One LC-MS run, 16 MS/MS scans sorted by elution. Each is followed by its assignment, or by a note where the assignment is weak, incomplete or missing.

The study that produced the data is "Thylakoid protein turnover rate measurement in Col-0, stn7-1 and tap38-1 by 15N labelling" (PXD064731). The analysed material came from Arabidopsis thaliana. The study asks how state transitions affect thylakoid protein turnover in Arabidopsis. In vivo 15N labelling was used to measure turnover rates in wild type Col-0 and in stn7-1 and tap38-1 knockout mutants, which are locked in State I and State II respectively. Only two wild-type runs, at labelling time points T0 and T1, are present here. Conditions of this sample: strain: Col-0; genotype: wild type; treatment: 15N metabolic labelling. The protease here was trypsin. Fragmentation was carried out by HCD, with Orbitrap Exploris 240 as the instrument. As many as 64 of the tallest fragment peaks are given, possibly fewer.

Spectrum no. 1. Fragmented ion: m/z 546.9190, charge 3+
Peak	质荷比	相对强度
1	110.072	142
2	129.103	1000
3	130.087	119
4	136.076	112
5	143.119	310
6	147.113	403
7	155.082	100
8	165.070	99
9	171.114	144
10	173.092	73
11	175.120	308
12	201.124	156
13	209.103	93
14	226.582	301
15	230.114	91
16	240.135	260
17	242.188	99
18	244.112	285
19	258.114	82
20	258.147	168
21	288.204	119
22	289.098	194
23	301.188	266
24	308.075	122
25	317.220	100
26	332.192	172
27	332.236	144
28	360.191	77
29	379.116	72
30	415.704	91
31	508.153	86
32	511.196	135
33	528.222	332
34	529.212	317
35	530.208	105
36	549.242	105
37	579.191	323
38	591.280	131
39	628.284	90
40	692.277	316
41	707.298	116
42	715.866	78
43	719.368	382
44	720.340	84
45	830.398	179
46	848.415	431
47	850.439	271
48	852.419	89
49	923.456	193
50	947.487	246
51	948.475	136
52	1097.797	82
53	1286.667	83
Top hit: M[Oxidation]C[Carbamidomethyl]AEAIVEGSQN[Deamidated]GKK - 0.90; M[Oxidation]C[Carbamidomethyl]AEAIVEGSQ[Deamidated]NGKK - 0.10
Localization is not certain.
Modified residues: oxidation on M1, carbamidomethylation on C2 and deamidation on N12; Backbone bonds with an ion: 9 of 14
What each peak is, taking the likeliest candidate: 129.103 -> y(1)-H2O; 130.087 -> y(1)-NH3; 147.113 -> y(1); 308.075 -> b(2); 332.236 -> y(3); 360.191 -> y(7)++; 379.116 -> b(3); 415.704 -> y(8)-H2O++; 508.153 -> b(4); 579.191 -> b(5); 628.284 -> b(6)-CH4SO; 692.277 -> b(6); 719.368 -> y(7); 830.398 -> y(8)-H2O; 848.415 -> y(8); 947.487 -> y(9)

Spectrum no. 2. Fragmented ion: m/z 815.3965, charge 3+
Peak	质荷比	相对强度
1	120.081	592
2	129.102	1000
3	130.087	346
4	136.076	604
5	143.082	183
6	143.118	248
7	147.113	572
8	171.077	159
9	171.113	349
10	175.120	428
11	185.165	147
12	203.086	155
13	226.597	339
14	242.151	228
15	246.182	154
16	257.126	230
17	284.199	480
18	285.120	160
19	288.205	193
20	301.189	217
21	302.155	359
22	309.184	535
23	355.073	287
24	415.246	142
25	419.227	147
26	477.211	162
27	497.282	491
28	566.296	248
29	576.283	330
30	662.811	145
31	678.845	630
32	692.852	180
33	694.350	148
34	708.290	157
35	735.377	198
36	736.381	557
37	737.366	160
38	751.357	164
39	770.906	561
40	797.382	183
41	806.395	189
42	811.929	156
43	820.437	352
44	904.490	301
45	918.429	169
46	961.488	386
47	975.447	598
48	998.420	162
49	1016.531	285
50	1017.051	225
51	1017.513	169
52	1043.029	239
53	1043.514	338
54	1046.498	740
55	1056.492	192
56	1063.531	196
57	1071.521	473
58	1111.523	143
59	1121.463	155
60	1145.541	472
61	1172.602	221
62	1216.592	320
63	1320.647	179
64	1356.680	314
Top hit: GGSTGYD[Dehydrated]NAVALPAGGRGDEEELVK - 0.85; none of these - 0.15
Modified residues: dehydration on D7; Backbone bonds with an ion: 10 of 24
What each peak is: 129.102 -> y(1)-H2O; 130.087 -> y(1)-NH3; 136.076 -> immonium Y; 147.113 -> y(1); 242.151 -> AVA internal; 246.182 -> y(2); 284.199 -> VAL internal; 285.120 -> b(4)-H2O; 309.184 -> y(5)++; 678.845 -> y(13)++; 735.377 -> y(14)++; 770.906 -> y(15)++; 811.929 -> y(16)-NH3++; 820.437 -> y(16)++; 961.488 -> y(19)++; 1043.029 -> y(20)++; 1071.521 -> y(21)++; 1356.680 -> y(13)

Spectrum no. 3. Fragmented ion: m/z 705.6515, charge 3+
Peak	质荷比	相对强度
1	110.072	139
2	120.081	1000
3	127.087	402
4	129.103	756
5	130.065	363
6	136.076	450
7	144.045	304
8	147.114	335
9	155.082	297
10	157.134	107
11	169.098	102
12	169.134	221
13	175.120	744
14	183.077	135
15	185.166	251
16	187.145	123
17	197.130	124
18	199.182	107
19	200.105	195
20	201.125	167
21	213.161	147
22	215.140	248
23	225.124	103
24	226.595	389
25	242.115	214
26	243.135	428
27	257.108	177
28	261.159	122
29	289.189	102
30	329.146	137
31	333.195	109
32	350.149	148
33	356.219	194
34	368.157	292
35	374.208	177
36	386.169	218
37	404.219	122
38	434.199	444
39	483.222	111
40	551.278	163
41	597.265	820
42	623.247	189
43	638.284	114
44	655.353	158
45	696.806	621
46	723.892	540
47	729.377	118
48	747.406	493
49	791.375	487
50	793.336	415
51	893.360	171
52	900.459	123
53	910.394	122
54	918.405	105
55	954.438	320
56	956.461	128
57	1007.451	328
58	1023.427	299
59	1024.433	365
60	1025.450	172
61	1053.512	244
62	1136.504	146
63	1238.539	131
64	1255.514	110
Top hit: AQEAMQSSGFDSEPVFN[Deamidated]AAK - 0.90
Modified residues: deamidation on N17; Backbone bonds with an ion: 7 of 19
What each peak is: 120.081 -> immonium F; 129.103 -> y(1)-H2O; 147.114 -> y(1); 183.077 -> b(2)-NH3; 200.105 -> b(2); 201.125 -> y(2)-NH3; 289.189 -> y(3); 329.146 -> b(3); 374.208 -> y(7)++; 404.219 -> y(4); 551.278 -> y(5); 747.406 -> y(7)

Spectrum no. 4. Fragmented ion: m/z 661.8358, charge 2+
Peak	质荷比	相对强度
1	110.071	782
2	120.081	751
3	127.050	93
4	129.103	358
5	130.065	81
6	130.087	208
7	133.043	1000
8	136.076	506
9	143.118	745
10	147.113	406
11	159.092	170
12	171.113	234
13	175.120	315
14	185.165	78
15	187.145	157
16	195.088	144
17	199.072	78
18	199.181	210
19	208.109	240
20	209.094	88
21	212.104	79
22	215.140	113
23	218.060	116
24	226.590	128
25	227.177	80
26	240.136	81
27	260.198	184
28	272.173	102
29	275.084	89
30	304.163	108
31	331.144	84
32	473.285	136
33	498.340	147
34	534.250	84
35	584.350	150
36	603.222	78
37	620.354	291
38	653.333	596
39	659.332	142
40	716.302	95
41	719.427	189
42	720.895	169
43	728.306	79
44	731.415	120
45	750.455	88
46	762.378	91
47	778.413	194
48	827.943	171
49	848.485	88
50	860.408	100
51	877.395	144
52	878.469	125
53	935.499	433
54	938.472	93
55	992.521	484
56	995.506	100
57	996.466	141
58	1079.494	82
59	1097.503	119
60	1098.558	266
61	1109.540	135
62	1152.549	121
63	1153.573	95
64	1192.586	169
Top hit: GLC[Carbamidomethyl]GGFN[Ammonia-loss]NFIIK - 0.35; GLC[Carbamidomethyl]GGFNN[Ammonia-loss]FIIK - 0.35; none of these - 0.30
Localization is not certain.
What each peak is, taking the likeliest candidate: 120.081 -> immonium F; 129.103 -> y(1)-H2O; 130.087 -> y(1)-NH3; 133.043 -> immonium C(cam); 143.118 -> a(2); 147.113 -> y(1); 171.113 -> b(2); 260.198 -> y(2); 275.084 -> C[Carbamidomethyl]GG internal; 331.144 -> b(3); 731.415 -> y(6); 878.469 -> y(7); 935.499 -> y(8); 992.521 -> y(9); 1152.549 -> y(10)

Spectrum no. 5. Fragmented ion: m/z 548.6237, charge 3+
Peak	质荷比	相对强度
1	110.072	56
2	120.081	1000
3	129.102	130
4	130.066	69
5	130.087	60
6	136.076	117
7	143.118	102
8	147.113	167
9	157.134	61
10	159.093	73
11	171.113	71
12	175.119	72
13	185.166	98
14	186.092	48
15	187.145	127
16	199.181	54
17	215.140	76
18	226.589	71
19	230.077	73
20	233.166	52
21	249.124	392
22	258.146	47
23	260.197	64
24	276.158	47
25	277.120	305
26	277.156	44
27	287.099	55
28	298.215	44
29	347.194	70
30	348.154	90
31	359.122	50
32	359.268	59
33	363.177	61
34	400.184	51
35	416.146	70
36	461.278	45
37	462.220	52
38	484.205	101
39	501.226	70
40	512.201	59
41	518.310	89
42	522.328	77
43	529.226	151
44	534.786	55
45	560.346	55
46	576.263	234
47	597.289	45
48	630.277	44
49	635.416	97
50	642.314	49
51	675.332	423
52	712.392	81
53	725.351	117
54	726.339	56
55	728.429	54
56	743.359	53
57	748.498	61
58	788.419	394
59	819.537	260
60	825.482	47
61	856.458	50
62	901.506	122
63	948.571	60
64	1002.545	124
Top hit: IGN[Deamidated]NEITILVNDAEK - 0.65; IGNN[Deamidated]EITILVNDAEK - 0.30
Localization is not certain.
What each peak is, taking the likeliest candidate: 129.102 -> y(1)-H2O; 130.066 -> y(2)-NH3++; 130.087 -> y(1)-NH3; 143.118 -> a(2); 147.113 -> y(1); 171.113 -> b(2); 258.146 -> a(3); 276.158 -> y(2); 287.099 -> GN[Deamidated]N internal; 347.194 -> y(3); 359.122 -> N[Deamidated]NE internal; 400.184 -> b(4); 462.220 -> y(4); 512.201 -> b(5)-NH3; 529.226 -> b(5); 576.263 -> y(5); 642.314 -> b(6); 675.332 -> y(6); 725.351 -> b(7)-H2O; 726.339 -> b(7)-NH3; 743.359 -> b(7); 788.419 -> y(7); 856.458 -> b(8); 901.506 -> y(8); 1002.545 -> y(9)

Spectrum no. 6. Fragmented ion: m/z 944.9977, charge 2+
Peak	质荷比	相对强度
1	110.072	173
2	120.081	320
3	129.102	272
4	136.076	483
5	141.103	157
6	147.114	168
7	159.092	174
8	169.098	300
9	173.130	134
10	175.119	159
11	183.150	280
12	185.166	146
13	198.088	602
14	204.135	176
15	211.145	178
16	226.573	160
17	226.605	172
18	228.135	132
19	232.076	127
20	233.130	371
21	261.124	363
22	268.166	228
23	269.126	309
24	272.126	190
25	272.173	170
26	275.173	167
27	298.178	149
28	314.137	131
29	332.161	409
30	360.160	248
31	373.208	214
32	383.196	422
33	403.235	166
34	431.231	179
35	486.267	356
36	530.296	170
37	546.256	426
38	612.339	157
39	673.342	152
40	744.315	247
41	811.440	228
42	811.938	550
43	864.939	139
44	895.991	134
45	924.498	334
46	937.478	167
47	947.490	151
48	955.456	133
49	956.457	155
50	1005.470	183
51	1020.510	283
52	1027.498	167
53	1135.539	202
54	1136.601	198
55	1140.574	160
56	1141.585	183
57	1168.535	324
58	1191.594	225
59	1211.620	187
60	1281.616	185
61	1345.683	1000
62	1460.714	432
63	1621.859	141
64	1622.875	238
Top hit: unassigned

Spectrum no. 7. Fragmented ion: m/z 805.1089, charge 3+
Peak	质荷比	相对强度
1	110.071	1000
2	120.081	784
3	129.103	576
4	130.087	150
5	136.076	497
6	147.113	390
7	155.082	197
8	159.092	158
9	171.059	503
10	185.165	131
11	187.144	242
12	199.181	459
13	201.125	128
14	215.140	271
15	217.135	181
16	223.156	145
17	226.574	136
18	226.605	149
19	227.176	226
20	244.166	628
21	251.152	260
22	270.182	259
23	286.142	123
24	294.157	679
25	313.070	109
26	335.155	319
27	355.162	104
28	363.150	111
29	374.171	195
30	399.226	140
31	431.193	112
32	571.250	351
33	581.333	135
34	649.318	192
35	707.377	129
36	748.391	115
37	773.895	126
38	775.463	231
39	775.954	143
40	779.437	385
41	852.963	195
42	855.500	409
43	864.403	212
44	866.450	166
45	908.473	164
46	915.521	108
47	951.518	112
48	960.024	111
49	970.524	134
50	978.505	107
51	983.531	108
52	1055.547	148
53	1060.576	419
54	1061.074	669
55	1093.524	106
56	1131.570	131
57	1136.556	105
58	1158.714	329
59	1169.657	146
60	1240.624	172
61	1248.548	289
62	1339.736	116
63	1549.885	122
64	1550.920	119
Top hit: [Carbamyl]-LHPGGPFDPLGLAKDPEQGALLK - 0.35; none of these - 0.65
What each peak is: 110.071 -> immonium H; 120.081 -> immonium F; 129.103 -> a(1); 130.087 -> y(1)-NH3; 147.113 -> y(1); 187.144 -> y(3)++; 294.157 -> b(2); 355.162 -> PEQ internal; 571.250 -> PGGPFD internal; 775.463 -> y(15)++; 855.500 -> y(8); 864.403 -> b(8); 970.524 -> y(9); 983.531 -> y(19)++; 1060.576 -> y(21)++; 1061.074 -> y(21)++ isotope; 1131.570 -> b(11); 1169.657 -> y(11); 1339.736 -> y(13); 1549.885 -> y(15)

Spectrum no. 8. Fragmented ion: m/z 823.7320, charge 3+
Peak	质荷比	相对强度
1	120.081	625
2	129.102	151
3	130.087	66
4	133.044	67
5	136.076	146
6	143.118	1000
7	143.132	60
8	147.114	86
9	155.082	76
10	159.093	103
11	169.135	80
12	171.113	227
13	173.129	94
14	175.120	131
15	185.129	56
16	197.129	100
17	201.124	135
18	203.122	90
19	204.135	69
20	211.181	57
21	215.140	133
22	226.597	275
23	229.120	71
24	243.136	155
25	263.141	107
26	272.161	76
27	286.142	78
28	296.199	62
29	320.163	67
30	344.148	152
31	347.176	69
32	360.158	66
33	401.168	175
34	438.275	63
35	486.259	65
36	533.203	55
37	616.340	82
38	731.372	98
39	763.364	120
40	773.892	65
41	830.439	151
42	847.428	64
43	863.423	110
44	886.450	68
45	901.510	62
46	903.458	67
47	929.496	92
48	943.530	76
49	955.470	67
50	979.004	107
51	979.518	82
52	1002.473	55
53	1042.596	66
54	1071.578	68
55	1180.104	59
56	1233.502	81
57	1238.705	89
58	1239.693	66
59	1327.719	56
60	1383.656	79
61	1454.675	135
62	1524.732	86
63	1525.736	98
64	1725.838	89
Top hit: GIDDIMVSLAAN[Ammonia-loss]DGIDWFDYKK - 0.35; none of these - 0.65
What each peak is: 120.081 -> immonium F; 129.102 -> y(1)-H2O; 130.087 -> y(1)-NH3; 136.076 -> immonium Y; 143.118 -> a(2); 147.114 -> y(1); 159.093 -> immonium W; 171.113 -> b(2); 173.129 -> SL-CO internal; 185.129 -> LA internal; 201.124 -> SL internal; 229.120 -> ID internal; 272.161 -> SLA internal; 286.142 -> b(3); 344.148 -> IDD internal; 401.168 -> b(4); 438.275 -> y(3); 763.364 -> y(13)++; 863.423 -> y(15)++; 886.450 -> y(6); 1383.656 -> y(11); 1454.675 -> y(12); 1525.736 -> y(13); 1725.838 -> y(15)

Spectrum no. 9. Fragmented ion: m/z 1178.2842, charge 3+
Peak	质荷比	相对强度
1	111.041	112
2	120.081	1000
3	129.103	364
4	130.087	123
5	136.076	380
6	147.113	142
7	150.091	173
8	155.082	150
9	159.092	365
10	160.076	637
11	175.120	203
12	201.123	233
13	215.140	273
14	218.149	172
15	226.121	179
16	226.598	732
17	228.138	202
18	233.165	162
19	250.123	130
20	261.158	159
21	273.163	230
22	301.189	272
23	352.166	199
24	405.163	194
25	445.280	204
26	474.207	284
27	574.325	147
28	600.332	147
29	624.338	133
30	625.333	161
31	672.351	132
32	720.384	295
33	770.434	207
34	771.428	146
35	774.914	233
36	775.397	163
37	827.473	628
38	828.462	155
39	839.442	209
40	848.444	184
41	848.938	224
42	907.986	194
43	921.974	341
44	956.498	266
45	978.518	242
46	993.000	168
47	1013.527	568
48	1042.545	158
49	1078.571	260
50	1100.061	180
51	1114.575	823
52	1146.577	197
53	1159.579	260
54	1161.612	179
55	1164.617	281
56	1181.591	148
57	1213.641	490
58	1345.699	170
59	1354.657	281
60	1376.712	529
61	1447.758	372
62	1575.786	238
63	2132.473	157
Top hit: EIKNGRLAM[Oxidation]FAMLGFFIQAYVTGEGPVENLAK at M+2 - 0.85; EIKNGRLAMFAM[Oxidation]LGFFIQAYVTGEGPVENLAK at M+2 - 0.10
Localization is not certain.
Modified residues: oxidation on M9; Backbone bonds with an ion: 17 of 31
What each peak is, taking the likeliest candidate: 120.081 -> immonium F; 129.103 -> y(1)-H2O; 130.087 -> y(1)-NH3; 136.076 -> immonium Y; 147.113 -> y(1); 155.082 -> GP internal; 201.123 -> y(2)-NH3; 215.140 -> a(2); 218.149 -> y(2); 233.165 -> FI-CO internal; 261.158 -> FI internal; 352.166 -> GFF internal; 445.280 -> y(4); 574.325 -> y(5); 624.338 -> b(11)++; 770.434 -> y(7); 774.914 -> b(14)++; 827.473 -> y(8); 839.442 -> b(15)-H2O++; 848.444 -> b(15)++; 848.938 -> b(15)++ isotope; 921.974 -> b(16)++; 956.498 -> y(9); 978.518 -> b(17)++; 1013.527 -> y(10); 1042.545 -> b(18)++; 1114.575 -> y(11); 1159.579 -> b(20)++; 1213.641 -> y(12); 1376.712 -> y(13); 1447.758 -> y(14); 1575.786 -> y(15)

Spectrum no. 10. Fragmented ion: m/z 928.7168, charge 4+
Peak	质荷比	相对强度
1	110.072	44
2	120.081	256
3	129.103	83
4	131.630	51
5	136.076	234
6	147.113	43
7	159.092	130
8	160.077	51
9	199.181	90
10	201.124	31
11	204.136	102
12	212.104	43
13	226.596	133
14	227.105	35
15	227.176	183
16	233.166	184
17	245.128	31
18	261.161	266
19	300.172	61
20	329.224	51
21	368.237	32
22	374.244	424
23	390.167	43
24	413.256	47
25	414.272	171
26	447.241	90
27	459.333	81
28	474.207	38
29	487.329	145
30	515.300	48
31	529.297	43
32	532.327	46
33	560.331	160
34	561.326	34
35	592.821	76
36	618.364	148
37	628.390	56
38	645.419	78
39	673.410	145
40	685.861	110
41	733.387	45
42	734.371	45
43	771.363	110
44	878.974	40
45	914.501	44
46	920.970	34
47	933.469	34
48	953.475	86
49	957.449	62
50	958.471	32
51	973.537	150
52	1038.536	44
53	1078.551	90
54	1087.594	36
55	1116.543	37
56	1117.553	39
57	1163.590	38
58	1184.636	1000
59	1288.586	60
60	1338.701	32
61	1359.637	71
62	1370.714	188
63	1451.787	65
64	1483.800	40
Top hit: IFLPDGLLD[Dehydrated]RSEIPEYLNGEVAGDYGYDPFGLGK - 0.15; IFLPD[Dehydrated]GLLDRSEIPEYLNGEVAGDYGYDPFGLGK - 0.15; none of these - 0.70
Localization is not certain.
What each peak is, taking the likeliest candidate: 120.081 -> immonium F; 129.103 -> y(1)-H2O; 136.076 -> immonium Y; 147.113 -> y(1); 204.136 -> y(2); 233.166 -> a(2); 261.161 -> b(2); 374.244 -> b(3); 390.167 -> PEY internal; 618.364 -> y(6); 733.387 -> y(7); 920.970 -> b(16)++; 953.475 -> y(9); 1116.543 -> y(10); 1117.553 -> y(10) isotope; 1288.586 -> y(12); 1338.701 -> b(12); 1359.637 -> y(13); 1451.787 -> b(13)

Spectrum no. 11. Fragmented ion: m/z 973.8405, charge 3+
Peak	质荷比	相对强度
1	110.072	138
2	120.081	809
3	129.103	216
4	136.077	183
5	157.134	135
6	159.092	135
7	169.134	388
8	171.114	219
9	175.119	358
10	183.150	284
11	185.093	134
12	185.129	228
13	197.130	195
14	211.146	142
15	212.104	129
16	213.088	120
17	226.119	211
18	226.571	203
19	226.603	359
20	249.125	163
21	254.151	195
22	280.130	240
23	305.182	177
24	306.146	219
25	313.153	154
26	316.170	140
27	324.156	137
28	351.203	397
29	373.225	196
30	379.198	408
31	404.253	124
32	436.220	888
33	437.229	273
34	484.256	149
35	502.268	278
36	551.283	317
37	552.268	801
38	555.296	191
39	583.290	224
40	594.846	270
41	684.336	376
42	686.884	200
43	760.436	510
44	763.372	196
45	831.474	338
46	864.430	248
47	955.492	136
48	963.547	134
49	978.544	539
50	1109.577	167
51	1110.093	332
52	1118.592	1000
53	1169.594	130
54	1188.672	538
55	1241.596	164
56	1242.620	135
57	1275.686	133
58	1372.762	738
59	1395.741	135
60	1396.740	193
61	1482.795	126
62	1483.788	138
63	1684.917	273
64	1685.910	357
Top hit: EAPVGFTPPQLDPN[Ammonia-loss]TPSPIFAGSTGGLLR - 0.20; EAPVGFTPPQ[Ammonia-loss]LDPNTPSPIFAGSTGGLLR - 0.15; none of these - 0.65
Localization is not certain.
What each peak is, taking the likeliest candidate: 120.081 -> immonium F; 175.119 -> y(1); 254.151 -> PVG internal; 280.130 -> b(3)-H2O; 306.146 -> GFT internal; 379.198 -> b(4)-H2O; 436.220 -> b(5)-H2O; 502.268 -> PVGFT internal; 551.283 -> PPQLD internal; 583.290 -> b(6)-H2O; 594.846 -> y(12)++; 684.336 -> b(7)-H2O; 686.884 -> y(14)++; 760.436 -> y(8); 831.474 -> y(9); 978.544 -> y(10); 1109.577 -> y(22)++; 1188.672 -> y(12); 1275.686 -> y(13); 1372.762 -> y(14); 1395.741 -> y(28)++

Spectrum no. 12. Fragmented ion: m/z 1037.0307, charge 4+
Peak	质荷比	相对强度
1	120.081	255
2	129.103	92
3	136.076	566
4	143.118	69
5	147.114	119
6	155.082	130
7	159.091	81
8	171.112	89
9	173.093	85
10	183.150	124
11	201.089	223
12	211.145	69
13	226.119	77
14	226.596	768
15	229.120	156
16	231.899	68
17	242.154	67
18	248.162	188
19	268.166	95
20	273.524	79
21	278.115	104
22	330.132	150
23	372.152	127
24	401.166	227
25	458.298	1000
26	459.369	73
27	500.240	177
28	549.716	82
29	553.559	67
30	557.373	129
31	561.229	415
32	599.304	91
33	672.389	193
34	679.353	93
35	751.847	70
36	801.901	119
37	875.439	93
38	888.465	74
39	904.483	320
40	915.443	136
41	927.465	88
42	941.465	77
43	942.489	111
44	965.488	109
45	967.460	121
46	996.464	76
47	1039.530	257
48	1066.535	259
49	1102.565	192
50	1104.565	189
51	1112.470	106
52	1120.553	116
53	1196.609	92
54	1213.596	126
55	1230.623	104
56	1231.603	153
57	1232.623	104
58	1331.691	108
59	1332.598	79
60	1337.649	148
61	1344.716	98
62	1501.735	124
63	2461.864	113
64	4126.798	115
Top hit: AQ[Deamidated]EAVVNGRPFSETLVEVLYNINEQLQTDDVDVPLTK - 0.90
Modified residues: deamidation on Q2; Backbone bonds with an ion: 13 of 36
What each peak is: 120.081 -> immonium F; 129.103 -> y(1)-H2O; 136.076 -> immonium Y; 147.114 -> y(1); 173.093 -> a(2); 201.089 -> b(2); 248.162 -> y(2); 330.132 -> b(3); 372.152 -> NEQ internal; 401.166 -> b(4); 458.298 -> y(4); 500.240 -> b(5); 557.373 -> y(5); 599.304 -> b(6); 672.389 -> y(6); 1102.565 -> y(10); 1213.596 -> y(11)-NH3; 1230.623 -> y(11); 1337.649 -> b(24)++

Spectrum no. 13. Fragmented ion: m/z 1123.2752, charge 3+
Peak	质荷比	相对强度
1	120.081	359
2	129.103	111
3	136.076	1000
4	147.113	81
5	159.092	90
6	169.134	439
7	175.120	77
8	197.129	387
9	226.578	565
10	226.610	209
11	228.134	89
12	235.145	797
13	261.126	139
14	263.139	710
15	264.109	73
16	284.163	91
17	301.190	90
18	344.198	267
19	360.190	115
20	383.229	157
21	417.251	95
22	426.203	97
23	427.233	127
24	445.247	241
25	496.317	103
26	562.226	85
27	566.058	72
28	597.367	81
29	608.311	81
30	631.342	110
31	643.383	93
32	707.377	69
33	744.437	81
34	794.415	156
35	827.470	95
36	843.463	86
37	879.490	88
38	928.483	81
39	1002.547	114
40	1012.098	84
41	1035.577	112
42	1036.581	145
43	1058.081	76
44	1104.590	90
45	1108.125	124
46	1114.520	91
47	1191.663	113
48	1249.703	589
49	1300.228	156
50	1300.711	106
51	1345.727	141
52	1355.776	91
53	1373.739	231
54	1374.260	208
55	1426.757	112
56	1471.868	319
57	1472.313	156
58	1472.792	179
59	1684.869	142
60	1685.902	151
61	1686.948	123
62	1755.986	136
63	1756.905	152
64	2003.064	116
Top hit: unassigned

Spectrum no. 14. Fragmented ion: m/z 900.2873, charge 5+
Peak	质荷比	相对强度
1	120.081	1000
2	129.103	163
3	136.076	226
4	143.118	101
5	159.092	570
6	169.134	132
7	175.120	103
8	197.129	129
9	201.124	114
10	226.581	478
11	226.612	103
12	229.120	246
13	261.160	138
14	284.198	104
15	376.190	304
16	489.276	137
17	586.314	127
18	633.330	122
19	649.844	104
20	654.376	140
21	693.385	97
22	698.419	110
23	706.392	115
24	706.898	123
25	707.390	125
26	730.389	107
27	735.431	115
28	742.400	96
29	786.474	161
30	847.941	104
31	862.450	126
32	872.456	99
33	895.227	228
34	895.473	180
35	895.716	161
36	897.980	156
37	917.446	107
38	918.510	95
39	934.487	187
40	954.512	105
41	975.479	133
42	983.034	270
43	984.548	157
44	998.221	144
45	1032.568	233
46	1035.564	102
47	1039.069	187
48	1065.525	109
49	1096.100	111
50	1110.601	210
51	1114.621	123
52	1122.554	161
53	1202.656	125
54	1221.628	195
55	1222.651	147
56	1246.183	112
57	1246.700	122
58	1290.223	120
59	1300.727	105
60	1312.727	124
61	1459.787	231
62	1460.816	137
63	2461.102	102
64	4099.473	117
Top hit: WLHFFMLFVPVTGLWMSALGVVGLALNLRAYDFVSQEIR at M+1 - 0.90
Modified residues: none; Backbone bonds with an ion: 12 of 38
What each peak is: 120.081 -> immonium F; 136.076 -> immonium Y; 159.092 -> immonium W; 175.120 -> y(1); 862.450 -> y(14)++; 897.980 -> y(15)++; 954.512 -> y(16)++; 975.479 -> b(7); 983.034 -> y(17)++; 1032.568 -> y(18)++; 1110.601 -> y(20)++; 1122.554 -> b(8); 1202.656 -> y(22)++; 1221.628 -> b(9); 1246.183 -> y(23)++

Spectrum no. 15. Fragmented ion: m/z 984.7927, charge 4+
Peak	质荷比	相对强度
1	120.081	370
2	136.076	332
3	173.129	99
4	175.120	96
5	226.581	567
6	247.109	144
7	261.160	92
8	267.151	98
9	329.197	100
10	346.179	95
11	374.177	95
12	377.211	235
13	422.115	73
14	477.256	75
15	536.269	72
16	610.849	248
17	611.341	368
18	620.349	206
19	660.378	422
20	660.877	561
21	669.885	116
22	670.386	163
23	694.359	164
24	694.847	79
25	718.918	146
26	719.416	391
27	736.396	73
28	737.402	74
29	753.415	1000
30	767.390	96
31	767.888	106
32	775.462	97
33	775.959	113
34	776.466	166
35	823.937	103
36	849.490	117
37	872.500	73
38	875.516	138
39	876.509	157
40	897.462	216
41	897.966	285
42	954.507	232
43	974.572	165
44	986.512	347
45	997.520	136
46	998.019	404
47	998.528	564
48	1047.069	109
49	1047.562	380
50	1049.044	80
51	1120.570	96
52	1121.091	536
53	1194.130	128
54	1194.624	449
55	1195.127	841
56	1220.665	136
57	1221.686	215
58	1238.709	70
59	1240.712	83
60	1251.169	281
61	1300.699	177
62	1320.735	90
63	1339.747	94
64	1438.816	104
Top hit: [Formyl]-MLTLKLFVYTVVIFFVSLFIFGFLSNDPGRNPGR - 0.30; none of these - 0.70
What each peak is: 120.081 -> immonium F; 136.076 -> immonium Y; 175.120 -> y(1); 261.160 -> LF internal; 329.197 -> y(3); 346.179 -> a(3); 374.177 -> b(3); 377.211 -> y(7)++; 610.849 -> b(10)-H2O++; 611.341 -> b(10)-NH3++; 660.378 -> b(11)-H2O++; 660.877 -> b(11)-NH3++; 718.918 -> b(12)++; 736.396 -> y(7)-NH3; 753.415 -> y(7); 767.390 -> y(14)++; 767.888 -> y(14)++ isotope; 775.462 -> b(13)++; 775.959 -> b(13)++ isotope; 776.466 -> b(13)++ 2nd isotope; 823.937 -> y(15)++; 875.516 -> b(7); 897.462 -> y(16)++; 897.966 -> y(16)++ isotope; 974.572 -> b(8); 997.520 -> y(18)++; 1047.069 -> y(19)++; 1120.570 -> y(20)++; 1194.130 -> y(21)++; 1220.665 -> b(10)-H2O; 1221.686 -> b(10)-NH3; 1238.709 -> b(10); 1320.735 -> b(11)-NH3

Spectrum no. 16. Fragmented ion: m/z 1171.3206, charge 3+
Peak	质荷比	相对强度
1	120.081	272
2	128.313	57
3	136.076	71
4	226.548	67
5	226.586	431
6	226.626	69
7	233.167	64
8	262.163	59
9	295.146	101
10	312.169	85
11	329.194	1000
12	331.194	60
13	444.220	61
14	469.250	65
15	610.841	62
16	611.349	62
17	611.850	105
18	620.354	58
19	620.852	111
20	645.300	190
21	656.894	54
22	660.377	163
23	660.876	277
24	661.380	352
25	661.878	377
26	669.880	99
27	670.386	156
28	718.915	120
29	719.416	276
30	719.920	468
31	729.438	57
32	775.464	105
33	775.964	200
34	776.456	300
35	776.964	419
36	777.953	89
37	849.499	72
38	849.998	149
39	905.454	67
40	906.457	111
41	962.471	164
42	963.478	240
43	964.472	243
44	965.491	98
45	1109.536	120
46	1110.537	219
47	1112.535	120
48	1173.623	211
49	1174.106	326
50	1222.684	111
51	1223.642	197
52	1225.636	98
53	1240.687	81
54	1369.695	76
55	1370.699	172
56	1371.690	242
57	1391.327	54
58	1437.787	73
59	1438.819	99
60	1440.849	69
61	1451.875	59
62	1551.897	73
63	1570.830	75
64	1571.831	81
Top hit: [Formyl]-MLTLKLFVYTVVIFFVSLFIFGFLSNDPGR - 0.40; none of these - 0.60
What each peak is: 120.081 -> immonium F; 136.076 -> immonium Y; 312.169 -> y(3)-NH3; 329.194 -> y(3); 444.220 -> y(4); 469.250 -> b(4)-H2O; 610.841 -> b(10)-H2O++; 611.349 -> b(10)-H2O++ isotope; 645.300 -> y(6); 660.377 -> b(11)-H2O++; 660.876 -> b(11)-NH3++; 661.380 -> b(11)-NH3++ isotope; 661.878 -> b(11)-NH3++ 2nd isotope; 718.915 -> b(12)++; 775.464 -> b(13)++; 905.454 -> y(8); 962.471 -> y(9); 1109.536 -> y(10); 1369.695 -> y(12)